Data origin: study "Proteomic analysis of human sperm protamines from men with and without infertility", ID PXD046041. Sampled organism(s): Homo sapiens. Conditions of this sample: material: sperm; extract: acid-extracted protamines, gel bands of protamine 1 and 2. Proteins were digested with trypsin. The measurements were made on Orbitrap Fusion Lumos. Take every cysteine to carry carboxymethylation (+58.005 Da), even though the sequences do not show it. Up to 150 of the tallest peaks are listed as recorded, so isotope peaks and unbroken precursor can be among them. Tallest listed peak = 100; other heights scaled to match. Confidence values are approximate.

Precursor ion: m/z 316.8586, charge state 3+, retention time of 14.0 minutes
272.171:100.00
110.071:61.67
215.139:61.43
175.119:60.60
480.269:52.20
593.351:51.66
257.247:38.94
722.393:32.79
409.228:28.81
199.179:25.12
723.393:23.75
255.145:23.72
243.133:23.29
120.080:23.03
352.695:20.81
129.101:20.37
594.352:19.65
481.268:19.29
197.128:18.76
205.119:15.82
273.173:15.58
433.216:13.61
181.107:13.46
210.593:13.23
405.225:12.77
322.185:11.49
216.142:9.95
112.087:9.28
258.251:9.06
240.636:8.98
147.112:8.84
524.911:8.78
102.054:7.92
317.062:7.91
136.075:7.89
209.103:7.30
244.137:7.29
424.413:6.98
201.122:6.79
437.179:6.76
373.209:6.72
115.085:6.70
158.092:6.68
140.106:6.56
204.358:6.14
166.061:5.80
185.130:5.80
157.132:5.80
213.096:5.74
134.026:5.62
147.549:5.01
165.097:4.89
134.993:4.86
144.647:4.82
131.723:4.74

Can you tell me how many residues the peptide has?
8 residues in total.

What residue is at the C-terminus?
R = arginine.

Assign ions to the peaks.
175.119: y1
272.171: y2
409.228: y3
205.119: y3^2+
480.269: y4
240.636: y4^2+
593.351: y5
722.393: y6
158.092: y1-NH3
255.145: y2-NH3
352.695: y6-H2O^2+
199.179: a2
157.132: internal LA-CO
181.107: internal AH-CO
185.130: internal LA
209.103: internal AH
215.139: internal IE-CO
243.133: internal IE
322.185: internal LAH
102.054: imm. E
110.071: imm. H
112.087: imm. R-NH3
216.142: internal IE-CO isotope
244.137: internal IE isotope
273.173: y2 isotope
481.268: y4 isotope
594.352: y5 isotope
723.393: y6 isotope

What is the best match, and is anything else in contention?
{"IIELAHPR": 0.99}

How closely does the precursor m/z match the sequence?
Error -1.3 ppm vs. calculated m/z 316.8590.

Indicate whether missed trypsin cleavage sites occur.
Zero.

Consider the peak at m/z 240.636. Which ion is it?
m/z 240.636 is due to y4^2+, that is, the last 4 residues (AHPR), charge 2+.

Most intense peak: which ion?
The peak at m/z 272.171 is y2: the last 2 residues (PR), charge 1+.